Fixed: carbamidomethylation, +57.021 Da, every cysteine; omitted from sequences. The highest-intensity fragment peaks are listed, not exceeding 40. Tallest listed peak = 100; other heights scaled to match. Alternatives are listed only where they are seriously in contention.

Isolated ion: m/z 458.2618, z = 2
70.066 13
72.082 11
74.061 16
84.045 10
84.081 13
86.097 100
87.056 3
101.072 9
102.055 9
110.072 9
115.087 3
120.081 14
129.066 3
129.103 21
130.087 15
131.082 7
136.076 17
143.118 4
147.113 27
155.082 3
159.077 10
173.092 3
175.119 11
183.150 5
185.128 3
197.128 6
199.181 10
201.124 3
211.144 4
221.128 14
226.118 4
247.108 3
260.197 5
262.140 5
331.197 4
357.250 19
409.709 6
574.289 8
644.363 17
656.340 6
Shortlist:
1. TGISAEPIK (99%)
Modified residues: none
Molecular formula: C40H70N10O14
Precursor mass error: +1.9 ppm
Bonds covered: 5 of 8
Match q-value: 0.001
Source protein: cAMP-dependent protein kinase regulatory subunit (kin-2, P30625)
Location: 84-92
Organism: Caenorhabditis elegans
Order not shown by the fragments: T1-G2, S4-E6
Fragment assignments: {"70.066": "imm P", "74.061": "a1", "84.045": "imm E-H2O", "84.081": "imm K-NH3", "86.097": "imm L/I", "102.055": "imm E", "129.103": "y1-H2O", "130.087": "y1-NH3", "131.082": "a2", "147.113": "y1", "159.077": "b2", "183.150": "internal PI-CO", "201.124": "internal IS", "211.144": "internal PI", "260.197": "y2", "357.250": "y3", "644.363": "y6"}

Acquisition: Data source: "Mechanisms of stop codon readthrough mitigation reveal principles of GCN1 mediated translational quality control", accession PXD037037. Organisms in this study: Caenorhabditis elegans and Homo sapiens. The enzyme used for digestion was trypsin. Acquisition details: instrument Q Exactive HF, fragmentation HCD.